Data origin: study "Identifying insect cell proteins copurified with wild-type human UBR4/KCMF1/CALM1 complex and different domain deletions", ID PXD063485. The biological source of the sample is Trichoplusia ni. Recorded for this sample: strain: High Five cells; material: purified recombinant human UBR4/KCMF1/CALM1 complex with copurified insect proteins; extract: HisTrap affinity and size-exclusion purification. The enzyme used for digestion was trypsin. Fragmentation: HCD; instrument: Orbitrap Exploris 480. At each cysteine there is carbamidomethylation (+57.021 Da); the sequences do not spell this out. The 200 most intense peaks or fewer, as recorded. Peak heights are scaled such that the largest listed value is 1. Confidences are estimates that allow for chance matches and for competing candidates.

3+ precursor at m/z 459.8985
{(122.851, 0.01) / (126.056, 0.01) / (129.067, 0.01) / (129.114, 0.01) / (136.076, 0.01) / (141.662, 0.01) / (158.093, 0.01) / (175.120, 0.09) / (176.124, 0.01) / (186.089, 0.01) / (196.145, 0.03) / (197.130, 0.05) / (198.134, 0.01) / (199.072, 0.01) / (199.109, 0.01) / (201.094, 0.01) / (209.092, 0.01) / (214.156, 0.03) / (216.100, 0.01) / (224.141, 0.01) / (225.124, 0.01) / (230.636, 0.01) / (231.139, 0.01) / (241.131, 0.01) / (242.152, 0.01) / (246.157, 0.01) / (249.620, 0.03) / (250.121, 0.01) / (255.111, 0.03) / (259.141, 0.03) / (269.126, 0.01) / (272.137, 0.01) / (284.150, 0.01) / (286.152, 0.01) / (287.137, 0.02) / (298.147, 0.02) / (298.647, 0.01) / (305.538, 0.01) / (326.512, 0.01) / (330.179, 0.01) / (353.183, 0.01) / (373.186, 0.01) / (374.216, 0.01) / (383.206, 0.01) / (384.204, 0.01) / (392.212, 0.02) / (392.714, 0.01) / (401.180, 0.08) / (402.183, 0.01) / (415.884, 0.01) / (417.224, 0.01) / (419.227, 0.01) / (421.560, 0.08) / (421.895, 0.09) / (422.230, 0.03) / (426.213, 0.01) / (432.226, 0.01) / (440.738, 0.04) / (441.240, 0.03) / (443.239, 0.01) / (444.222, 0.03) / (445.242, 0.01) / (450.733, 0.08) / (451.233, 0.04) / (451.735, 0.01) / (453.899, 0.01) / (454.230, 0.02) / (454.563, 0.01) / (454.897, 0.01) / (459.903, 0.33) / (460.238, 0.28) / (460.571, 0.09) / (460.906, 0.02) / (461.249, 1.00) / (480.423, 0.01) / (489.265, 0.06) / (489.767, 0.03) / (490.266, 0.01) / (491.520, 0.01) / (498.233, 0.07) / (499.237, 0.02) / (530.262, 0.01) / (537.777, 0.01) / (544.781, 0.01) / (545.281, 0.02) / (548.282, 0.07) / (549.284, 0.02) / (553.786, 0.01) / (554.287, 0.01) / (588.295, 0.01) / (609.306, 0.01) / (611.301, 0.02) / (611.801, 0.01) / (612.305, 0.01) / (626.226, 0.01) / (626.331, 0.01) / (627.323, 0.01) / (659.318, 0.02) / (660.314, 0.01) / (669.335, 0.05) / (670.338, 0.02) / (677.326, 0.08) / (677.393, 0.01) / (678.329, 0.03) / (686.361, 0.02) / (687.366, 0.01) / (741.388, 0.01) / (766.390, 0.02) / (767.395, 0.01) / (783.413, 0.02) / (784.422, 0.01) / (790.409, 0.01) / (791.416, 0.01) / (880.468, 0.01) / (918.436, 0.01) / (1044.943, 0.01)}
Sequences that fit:
  DREPPPPERER [secure]
Modifications: none | Formula: C57H92N20O20 | Share of listed intensity explained: 50% | Cleavages seen: 9 of 10 | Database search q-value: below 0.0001 | Species: Trichoplusia ni | Order not fixed by the main ion series: P7-E8
Ion assignments: immonium R 129.11, y1-NH3 158.09, y1 175.12, y1 13C 176.12, b3++ 201.09, y3++ 230.64, y3++ 13C 231.14, b4++ 249.62, b4++ 13C 250.12, b2-NH3 255.11, b2 272.14, y2-H2O 286.15, y2-NH3 287.14, b5++ 298.15, b5++ 13C 298.65, y8+++ 326.51, a3 373.19, y6-H2O++ 383.21, y6++ 392.21, y6++ 13C 392.71, b3 401.18, b3 13C 402.18, y10+++ 421.56, y10+++ 13C 421.90, y10+++ 13C2 422.23, y7-NH3++ 432.23, y7++ 440.74, y7++ 13C 441.24, y3-NH3 443.24, p-H2O+++ 453.90, p-NH3+++ 454.23, p-NH3+++ 13C 454.56, p-NH3+++ 13C2 454.90, p+++ 459.90, p+++ 13C 460.24, p+++ 13C2 460.57, p+++ 13C3 460.91, y8++ 489.27, y8++ 13C 489.77, y8++ 13C2 490.27, b4 498.23, b4 13C 499.24, b9++ 537.78, y9-H2O++ 544.78, y9++ 553.79, y9++ 13C 554.29, internal-PPERE 609.31, y5-NH3 669.34, y5-NH3 13C 670.34, y5 686.36, y5 13C 687.37, y6-NH3 766.39, y6-NH3 13C 767.40, y6 783.41, y6 13C 784.42, y7 880.47, b8 918.44